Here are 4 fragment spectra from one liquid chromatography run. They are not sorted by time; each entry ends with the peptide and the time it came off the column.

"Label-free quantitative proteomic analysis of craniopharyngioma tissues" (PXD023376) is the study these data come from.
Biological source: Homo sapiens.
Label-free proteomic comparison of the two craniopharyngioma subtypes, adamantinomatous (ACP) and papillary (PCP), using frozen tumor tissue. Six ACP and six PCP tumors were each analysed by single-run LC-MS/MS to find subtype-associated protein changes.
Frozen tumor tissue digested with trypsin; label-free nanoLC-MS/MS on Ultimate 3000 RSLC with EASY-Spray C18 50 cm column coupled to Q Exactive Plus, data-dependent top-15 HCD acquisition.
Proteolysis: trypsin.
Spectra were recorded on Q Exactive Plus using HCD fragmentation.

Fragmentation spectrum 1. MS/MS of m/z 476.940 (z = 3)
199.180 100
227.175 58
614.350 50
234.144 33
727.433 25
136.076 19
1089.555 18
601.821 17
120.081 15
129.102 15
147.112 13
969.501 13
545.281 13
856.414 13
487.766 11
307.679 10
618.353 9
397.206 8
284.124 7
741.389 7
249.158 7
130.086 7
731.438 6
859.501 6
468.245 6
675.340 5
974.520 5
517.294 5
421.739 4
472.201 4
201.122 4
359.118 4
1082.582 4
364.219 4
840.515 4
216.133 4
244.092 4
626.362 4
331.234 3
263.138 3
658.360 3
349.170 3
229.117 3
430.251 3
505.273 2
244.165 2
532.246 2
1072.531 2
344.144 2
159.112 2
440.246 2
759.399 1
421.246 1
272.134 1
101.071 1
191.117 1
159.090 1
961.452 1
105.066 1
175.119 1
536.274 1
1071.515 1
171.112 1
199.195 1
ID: LLIDDQLLRN(deam)SK
How sure: very strong
Fragment annotation: 147.112 = y1 | 234.144 = y2 | 349.170 = y3 | 505.273 = y4 | 618.353 = y5 | 731.438 = y6 | 859.501 = y7 | 430.251 = y7(2+) | 974.520 = y8 | 487.766 = y8(2+) | 1089.555 = y9 | 545.281 = y9(2+) | 601.821 = y10(2+) | 658.360 = y11(2+) | 227.175 = b2 | 129.102 = y1-H2O | 130.086 = y1-NH3 | 216.133 = y2-H2O | 421.246 = y7-H2O(2+) | 421.739 = y7-NH3(2+) | 1072.531 = y9-NH3 | 536.274 = y9-H2O(2+) | 199.180 = a2 | 201.122 = int(ID-CO) | 229.117 = int(ID) | 244.092 = int(DQ) | 272.134 = int(RN(deam)) | 344.144 = int(IDD) | 359.118 = int(DDQ) | 472.201 = int(IDDQ) | 101.071 = Q immonium
tR = 94.5 min

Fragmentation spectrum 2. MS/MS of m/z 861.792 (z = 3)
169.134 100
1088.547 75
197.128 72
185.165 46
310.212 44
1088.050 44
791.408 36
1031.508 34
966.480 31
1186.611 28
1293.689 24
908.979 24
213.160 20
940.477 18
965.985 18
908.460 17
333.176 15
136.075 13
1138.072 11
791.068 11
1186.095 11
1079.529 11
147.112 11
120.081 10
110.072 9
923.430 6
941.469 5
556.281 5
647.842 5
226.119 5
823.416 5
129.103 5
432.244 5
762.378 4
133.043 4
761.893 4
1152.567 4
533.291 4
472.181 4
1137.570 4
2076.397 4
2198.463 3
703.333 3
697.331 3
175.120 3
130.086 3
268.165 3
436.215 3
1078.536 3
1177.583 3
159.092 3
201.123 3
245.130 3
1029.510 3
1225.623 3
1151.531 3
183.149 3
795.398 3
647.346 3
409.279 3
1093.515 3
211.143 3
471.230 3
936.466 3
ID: VLPVLMDGIQSHPQKPFYTVGEK
How sure: very strong
Fragment annotation: 147.112 = y1 | 333.176 = y3 | 432.244 = y4 | 533.291 = y5 | 940.477 = y8 | 1293.689 = y11 | 647.346 = y11(2+) | 823.416 = y14(2+) | 908.460 = y16(2+) | 965.985 = y17(2+) | 1031.508 = y18(2+) | 1088.050 = y19(2+) | 1137.570 = y20(2+) | 1186.095 = y21(2+) | 213.160 = b2 | 310.212 = b3 | 409.279 = b4 | 129.103 = y1-H2O | 130.086 = y1-NH3 | 1079.529 = y19-NH3(2+) | 1177.583 = y21-NH3(2+) | 185.165 = a2 | 169.134 = int(PV-CO) | 183.149 = int(LP-CO) | 197.128 = int(PV) | 201.123 = int(TV) | 211.143 = int(LP) | 226.119 = int(PQ) | 245.130 = int(LM) | 556.281 = int(PVLMD) | 110.072 = H immonium | 120.081 = F immonium | 136.075 = Y immonium | 966.480 = y17(2+) isotope | 1088.547 = y19(2+) isotope
tR = 115.0 min

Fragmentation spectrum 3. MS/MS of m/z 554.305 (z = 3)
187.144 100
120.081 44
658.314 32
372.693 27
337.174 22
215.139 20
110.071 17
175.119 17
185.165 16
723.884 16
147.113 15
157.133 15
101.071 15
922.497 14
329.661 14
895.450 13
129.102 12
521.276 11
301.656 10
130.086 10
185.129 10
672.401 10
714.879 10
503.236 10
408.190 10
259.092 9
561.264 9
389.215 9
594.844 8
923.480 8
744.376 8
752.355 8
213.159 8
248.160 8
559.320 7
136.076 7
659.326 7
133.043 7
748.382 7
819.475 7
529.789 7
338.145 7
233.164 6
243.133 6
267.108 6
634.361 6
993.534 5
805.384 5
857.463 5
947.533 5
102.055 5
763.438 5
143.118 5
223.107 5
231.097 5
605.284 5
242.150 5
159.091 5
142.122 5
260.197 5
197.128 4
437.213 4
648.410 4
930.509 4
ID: TIEELQQK(cam)ILC(cam)TK
How sure: strong
Fragment annotation: 147.113 = y1 | 248.160 = y2 | 408.190 = y3 | 521.276 = y4 | 634.361 = y5 | 819.475 = y6 | 947.533 = y7 | 594.844 = y9(2+) | 723.884 = y11(2+) | 215.139 = b2 | 129.102 = y1-H2O | 130.086 = y1-NH3 | 930.509 = y7-NH3 | 529.789 = y8-NH3(2+) | 714.879 = y11-H2O(2+) | 197.128 = b2-H2O | 187.144 = a2 | 101.071 = Q immonium | 102.055 = E immonium | 133.043 = C(cam) immonium
tR = 71.8 min

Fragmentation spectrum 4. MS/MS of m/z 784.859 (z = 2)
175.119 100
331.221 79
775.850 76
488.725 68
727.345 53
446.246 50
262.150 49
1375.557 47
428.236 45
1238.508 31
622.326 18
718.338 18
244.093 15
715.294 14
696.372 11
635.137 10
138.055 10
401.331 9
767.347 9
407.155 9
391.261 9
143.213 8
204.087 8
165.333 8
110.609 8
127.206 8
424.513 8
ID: DQYEQMAEKN(deam)RR
How sure: very strong
Fragment annotation: 175.119 = y1 | 331.221 = y2 | 446.246 = y3 | 727.345 = y11(2+) | 244.093 = b2 | 407.155 = b3 | 1238.508 = b10 | 428.236 = y3-H2O | 718.338 = y11-H2O(2+) | 775.850 = p-H2O(2+)
tR = 18.9 min